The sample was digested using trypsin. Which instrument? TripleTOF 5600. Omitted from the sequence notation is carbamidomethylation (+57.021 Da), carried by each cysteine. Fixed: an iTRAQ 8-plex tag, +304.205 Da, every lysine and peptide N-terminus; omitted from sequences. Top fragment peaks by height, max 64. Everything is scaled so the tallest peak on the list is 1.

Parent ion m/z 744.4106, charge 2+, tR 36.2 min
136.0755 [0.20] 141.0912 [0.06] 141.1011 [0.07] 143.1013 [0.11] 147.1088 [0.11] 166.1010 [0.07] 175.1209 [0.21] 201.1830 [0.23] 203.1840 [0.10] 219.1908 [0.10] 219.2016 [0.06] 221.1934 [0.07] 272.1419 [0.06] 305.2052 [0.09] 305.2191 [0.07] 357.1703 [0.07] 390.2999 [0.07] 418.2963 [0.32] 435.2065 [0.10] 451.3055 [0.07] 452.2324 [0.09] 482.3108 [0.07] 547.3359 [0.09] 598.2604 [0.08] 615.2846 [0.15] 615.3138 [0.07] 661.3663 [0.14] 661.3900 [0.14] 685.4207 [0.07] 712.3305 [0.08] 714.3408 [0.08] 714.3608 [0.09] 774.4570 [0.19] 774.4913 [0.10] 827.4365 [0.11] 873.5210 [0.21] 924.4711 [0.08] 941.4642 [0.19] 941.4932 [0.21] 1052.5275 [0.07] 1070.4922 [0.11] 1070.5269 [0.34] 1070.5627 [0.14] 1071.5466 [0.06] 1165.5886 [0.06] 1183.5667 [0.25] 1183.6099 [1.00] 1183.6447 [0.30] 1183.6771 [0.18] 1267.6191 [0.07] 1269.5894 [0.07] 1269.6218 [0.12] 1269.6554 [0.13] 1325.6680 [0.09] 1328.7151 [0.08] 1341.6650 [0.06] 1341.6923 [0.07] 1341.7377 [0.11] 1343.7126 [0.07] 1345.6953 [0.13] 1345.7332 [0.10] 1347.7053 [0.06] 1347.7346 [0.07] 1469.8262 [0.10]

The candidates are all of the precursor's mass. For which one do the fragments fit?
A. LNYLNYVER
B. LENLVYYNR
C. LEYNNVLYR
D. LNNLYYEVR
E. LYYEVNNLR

Option B, LENLVYYNR. Totals of matched b and y ions: 3 for A, 12 for B, 5 for C, 3 for D and 3 for E.

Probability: 0.99
Fragment ions:
136.08: Imm-Y
175.12: y1+
390.30: a1+
418.30: b1+
435.21: y3-NH3+
452.23: y3+
547.34: b2+
598.26: y4-NH3+
615.28: y4+
661.39: b3+
714.36: y5+
774.46: b4+
827.44: y6+
873.52: b5+
924.47: y7-NH3+
941.49: y7+
1052.53: y8-H2O+
1070.53: y8+